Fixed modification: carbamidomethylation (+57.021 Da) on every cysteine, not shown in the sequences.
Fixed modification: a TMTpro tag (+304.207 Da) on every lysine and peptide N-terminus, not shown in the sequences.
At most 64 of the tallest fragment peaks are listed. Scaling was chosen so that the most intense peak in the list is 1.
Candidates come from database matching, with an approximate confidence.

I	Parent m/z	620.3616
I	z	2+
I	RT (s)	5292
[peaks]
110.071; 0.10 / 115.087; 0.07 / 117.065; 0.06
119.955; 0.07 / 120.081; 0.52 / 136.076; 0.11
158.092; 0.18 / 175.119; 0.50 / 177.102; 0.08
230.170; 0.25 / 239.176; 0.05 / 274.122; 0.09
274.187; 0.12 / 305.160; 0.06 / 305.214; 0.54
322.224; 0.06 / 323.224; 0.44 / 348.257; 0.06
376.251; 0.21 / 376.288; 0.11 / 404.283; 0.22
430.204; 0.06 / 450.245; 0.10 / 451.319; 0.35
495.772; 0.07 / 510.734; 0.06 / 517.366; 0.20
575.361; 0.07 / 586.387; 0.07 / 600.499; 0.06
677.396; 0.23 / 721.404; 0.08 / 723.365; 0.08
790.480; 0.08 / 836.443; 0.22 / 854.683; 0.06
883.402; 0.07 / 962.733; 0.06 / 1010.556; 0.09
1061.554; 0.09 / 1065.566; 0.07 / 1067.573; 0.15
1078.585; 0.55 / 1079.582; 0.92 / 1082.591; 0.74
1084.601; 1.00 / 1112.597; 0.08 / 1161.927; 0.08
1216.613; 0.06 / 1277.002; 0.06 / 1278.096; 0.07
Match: VLCLAGFR 0.98
Modified residues: only the fixed ones
Chemical formula: C50[13C]7H95N13[15N]2O13S
Precursor mass error: -3.5 ppm
Intensity explained: 31%
Backbone bonds with an ion: 5 of 7
Protein: Esterase OVCA2 (OVCA2, Q8WZ82)
Precursor neutral mass: 1238.709 Da
Order not shown by the fragments: A5-F7
Peak annotations:
120.081  imm F
158.092  y1-NH3
175.119  y1
305.160  y2-NH3
305.214  intact tag
376.288  a1
404.283  b1
450.245  y4
517.366  b2
677.396  b3
723.365  y6
790.480  b4
836.443  y7

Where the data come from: The biological source of the sample is Homo sapiens. Protease used: trypsin. The peptide ions were fragmented by HCD; the mass spectrometer was Orbitrap Exploris 480.